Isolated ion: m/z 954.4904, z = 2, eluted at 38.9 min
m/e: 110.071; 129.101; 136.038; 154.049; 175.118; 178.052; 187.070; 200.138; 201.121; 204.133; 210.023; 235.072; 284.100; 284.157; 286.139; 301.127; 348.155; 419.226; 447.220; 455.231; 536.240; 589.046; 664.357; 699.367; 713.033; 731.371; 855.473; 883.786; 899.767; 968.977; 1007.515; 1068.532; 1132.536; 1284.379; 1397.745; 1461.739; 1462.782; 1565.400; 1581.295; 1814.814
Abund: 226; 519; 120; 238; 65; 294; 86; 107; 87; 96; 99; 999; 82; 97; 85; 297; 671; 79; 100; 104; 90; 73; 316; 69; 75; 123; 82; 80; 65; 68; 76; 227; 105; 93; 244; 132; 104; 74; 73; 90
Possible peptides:
1. SM(ox)IVPAM(ox)LGHTIAVHNGK (fairly high)
Molecular formula: C82H138N24O24S2; Matched intensity: 51%; Cleavages seen: 5 of 17; Protein's organism: Streptomyces coelicolor; Measured neutral mass: 1906.966 Da; Residues the ladder does not order: S1-M2, P5-V14, H15-N16, G17-K18
Explained peaks:
H immonium: 110.071
y1-H2O: 129.101
y2: 204.133
b2: 235.072
b3-CH4SO: 284.157
b3: 348.155
a4: 419.226
b4: 447.220
y4: 455.231
y14^2: 731.371
y14-CH4SO: 1397.745
y14: 1461.739

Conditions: Organism of origin: Streptomyces coelicolor A3(2). The study tests whether the antibiotic-responsive transcription factor WblC (WhiB7) changes the protein composition of ribosomes during tetracycline stress in Streptomyces coelicolor. 70S ribosome fractions from untreated wild type, tetracycline-treated wild type and tetracycline-treated ΔwblC cells were compared by label-free quantitative proteomics. YEME cultures treated with 0.25 µg/ml tetracycline for 2 h; 70S ribosomes purified by sucrose gradient, urea denatured, reduced, alkylated, trypsin digested, C18 cleaned; nanoLC C18 100 min gradient, Q Exactive HCD, label-free quantification in MaxQuant. Protease used: trypsin. MS instrument: Q Exactive | fragmentation: HCD.